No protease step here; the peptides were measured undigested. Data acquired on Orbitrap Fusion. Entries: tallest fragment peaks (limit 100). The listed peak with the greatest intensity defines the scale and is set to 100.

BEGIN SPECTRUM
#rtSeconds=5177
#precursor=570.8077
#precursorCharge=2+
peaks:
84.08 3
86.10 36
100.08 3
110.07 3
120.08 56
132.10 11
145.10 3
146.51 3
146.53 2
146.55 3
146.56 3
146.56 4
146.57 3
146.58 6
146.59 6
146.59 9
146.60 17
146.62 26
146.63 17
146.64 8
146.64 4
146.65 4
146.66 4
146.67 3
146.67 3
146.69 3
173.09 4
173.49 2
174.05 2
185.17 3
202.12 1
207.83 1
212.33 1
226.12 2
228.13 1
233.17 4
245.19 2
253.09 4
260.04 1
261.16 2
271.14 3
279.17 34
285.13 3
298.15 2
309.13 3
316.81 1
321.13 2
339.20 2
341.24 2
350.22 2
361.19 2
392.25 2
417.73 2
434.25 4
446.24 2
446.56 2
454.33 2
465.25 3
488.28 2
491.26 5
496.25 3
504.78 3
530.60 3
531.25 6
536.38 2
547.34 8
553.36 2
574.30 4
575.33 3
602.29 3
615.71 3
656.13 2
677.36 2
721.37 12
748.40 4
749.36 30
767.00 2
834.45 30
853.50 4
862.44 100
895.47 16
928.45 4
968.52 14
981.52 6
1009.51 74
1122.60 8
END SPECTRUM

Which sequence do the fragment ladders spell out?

The 2+ precursor at m/z 570.8077 corresponds to a neutral mass of 1139.601 Da.

We read the y series from the C-terminus, starting from water plus a proton (19.018):
y1 132.10: +113.08 = L/I
y2 279.17: +147.07 = F
y3 392.25: +113.08 = L/I
y ion 853.50: +461.25 = a gap of unknown composition
y ion 968.52: +115.02 = D
Taking the last y ion from MH+ leaves 172.09 = possibly A + T (order not shown)

For the b series, read from the N-terminus and start from a proton (1.007):
b2 173.09: +172.08 = possibly A + T (order not shown)
b ion 531.25: +358.16 = a gap of unknown composition
b ion 602.29: +71.04 = A
b ion 749.36: +147.07 = F
b ion 862.44: +113.08 = L/I
b ion 1009.51: +147.07 = F
Beyond the last b ion, up to the whole peptide (MH+, less water): 113.09 = L/I

Across the two ladders, b 531.25 to the complement of y 853.50: 243.13 = possibly D + K, or R + S (order not shown)

Combined: [172.08 Da]D[243.13 Da]AFLFL. These steps give only the mass of each gap. Leu and Ile weigh the same, so both are written L.

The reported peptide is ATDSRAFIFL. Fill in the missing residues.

AT weighs 172.085, for the gap of 172.08.
SR weighs 243.133, for the gap of 243.13.
The peptide's calculated mass is 1139.598 Da.

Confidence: 99%
Fragment annotation: 862.44 (b8); 1009.51 (b9); 120.08 (imm. F); 86.10 (imm. L/I); 279.17 (y2); 749.36 (b7); 834.45 (a8); 968.52 (y8); 721.37 (a7); 132.10 (y1); 531.25 (b5); 981.52 (a9); 173.09 (b2); 574.30 (a6); 853.50 (y7); 602.29 (b6); 145.10 (a2); 496.25 (b9-H2O++); 261.16 (y2-H2O); 392.25 (y3)